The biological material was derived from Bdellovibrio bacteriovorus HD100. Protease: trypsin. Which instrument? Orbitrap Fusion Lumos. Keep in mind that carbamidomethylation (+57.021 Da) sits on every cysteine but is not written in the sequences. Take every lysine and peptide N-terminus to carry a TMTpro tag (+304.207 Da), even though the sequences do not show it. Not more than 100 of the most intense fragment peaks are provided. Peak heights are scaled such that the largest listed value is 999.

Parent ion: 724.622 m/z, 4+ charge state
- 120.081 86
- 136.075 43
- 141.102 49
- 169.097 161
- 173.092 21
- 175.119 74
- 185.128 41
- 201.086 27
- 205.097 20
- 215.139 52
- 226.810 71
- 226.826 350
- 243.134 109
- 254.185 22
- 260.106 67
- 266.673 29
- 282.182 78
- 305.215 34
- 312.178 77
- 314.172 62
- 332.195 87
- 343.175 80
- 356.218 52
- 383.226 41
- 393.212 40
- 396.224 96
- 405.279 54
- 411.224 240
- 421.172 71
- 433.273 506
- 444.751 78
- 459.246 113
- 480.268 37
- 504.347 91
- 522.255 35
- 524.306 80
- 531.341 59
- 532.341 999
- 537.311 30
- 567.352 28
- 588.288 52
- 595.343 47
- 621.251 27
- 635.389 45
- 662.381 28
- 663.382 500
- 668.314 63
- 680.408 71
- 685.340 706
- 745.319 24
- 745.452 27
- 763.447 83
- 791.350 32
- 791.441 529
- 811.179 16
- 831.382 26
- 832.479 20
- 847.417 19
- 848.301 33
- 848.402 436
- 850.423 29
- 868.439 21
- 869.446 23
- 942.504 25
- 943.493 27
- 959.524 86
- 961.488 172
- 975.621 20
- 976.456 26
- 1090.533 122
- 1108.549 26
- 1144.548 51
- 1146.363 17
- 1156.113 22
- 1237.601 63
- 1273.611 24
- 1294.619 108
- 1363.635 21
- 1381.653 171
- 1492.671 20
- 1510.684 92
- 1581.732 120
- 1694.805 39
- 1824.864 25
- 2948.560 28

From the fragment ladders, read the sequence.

From precursor m/z 724.622 and charge 4+, the neutral mass comes to 2894.459 Da.

y ions, from the C-terminus, starting at water plus a proton (19.018):
y1 175.119: +156.101 = R
y2 312.178: +137.059 = H
y3 459.246: +147.068 = F
y4 588.288: +129.042 = E
y5 685.340: +97.052 = P
y6 848.402: +163.062 = Y
y7 961.488: +113.086 = L/I
y8 1090.533: +129.045 = E
y9 1237.601: +147.068 = F
y10 1294.619: +57.018 = G
y11 1381.653: +87.034 = S
y12 1510.684: +129.031 = E
y13 1581.732: +71.048 = A
y14 1694.805: +113.073 = L/I
Spacing between the final y ion and MH+: 1200.66 = a gap, not read here

The b series is read from the N-terminus and starts from a proton (1.007):
b1 433.273: +432.266 = Q with the terminal +304.21
b2 532.341: +99.068 = V
b3 663.382: +131.041 = M
b4 791.441: +128.059 = Q
b6 959.524: +168.083 = a gap consistent with A + P

b 959.524 plus y 1694.805 differs from the neutral mass plus two protons by 242.14 = a gap consistent with E + L/I

These steps get as far as QVMQ[gap 168.083][gap 242.14]LAESGFELYPEFHR, leaving the gaps open. Each L may be isoleucine.

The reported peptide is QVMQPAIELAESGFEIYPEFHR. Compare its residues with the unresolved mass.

PA weighs 168.090, for the gap of 168.083.
IE weighs 242.127, for the gap of 242.14.
Its calculated mass is 2894.460 Da, and the precursor gives 2894.459.

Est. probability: 0.99
Explained peaks: 120.081 immonium F, 136.075 immonium Y, 141.102 internal PA-CO, 169.097 internal PA, 173.092 internal AE-CO, 175.119 y(1), 185.128 internal AI, 201.086 internal AE, 205.097 internal GF, 215.139 internal IE-CO, 243.134 internal IE, 260.106 internal MQ, 282.182 internal PAI, 305.215 cleaved tag, 312.178 y(2), 314.172 internal AIE, 343.175 y(5)++, 356.218 internal IEL, 405.279 a(1), 411.224 internal PAIE, 421.172 internal ESGF, 433.273 b(1), 459.246 y(3), 504.347 a(2), 524.306 internal PAIEL, 532.341 b(2), 588.288 y(4), 595.343 internal PAIELA, 635.389 a(3), 663.382 b(3), 668.314 y(5)-NH3, 685.340 y(5), 763.447 a(4), 791.441 b(4), 831.382 y(6)-NH3, 848.402 y(6), 942.504 b(6)-NH3, 959.524 b(6), 961.488 y(7), 1090.533 y(8), 1237.601 y(9), 1294.619 y(10), 1363.635 y(11)-H2O, 1381.653 y(11), 1510.684 y(12), 1581.732 y(13), 1694.805 y(14)